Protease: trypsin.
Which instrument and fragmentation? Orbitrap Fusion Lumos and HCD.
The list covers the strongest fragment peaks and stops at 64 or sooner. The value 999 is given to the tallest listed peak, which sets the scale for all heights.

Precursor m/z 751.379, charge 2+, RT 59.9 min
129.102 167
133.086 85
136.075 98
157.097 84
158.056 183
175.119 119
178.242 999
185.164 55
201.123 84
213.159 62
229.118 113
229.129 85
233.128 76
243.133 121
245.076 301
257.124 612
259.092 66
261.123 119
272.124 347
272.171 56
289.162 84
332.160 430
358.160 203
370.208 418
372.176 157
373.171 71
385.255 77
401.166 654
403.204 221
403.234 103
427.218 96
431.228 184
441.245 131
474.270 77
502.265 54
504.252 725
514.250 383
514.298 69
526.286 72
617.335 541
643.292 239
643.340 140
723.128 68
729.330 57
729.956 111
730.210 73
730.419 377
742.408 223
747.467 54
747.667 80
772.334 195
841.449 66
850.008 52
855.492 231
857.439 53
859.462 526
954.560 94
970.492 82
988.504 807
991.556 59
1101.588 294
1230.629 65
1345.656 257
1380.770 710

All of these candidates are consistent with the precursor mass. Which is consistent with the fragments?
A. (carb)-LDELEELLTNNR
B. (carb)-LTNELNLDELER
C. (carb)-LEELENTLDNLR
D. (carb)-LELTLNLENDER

A
Matched b and y fragment ions: 17 for A, 4 for B, 3 for C and 3 for D.

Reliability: probable, 90%
Ions assigned: 175.119 -> y1, 289.162 -> y2, 403.204 -> y3, 504.252 -> y4, 617.335 -> y5, 730.419 -> y6, 859.462 -> y7, 988.504 -> y8, 1101.588 -> y9, 1230.629 -> y10, 1345.656 -> y11, 157.097 -> b1, 272.124 -> b2, 401.166 -> b3, 514.250 -> b4, 643.292 -> b5, 772.334 -> b6, 841.449 -> y7-18, 970.492 -> y8-18, 129.102 -> a1, 373.171 -> a3, 243.133 -> int. EL, 245.076 -> int. DE, 259.092 -> int. EE, 358.160 -> int. DEL, 372.176 -> int. ELE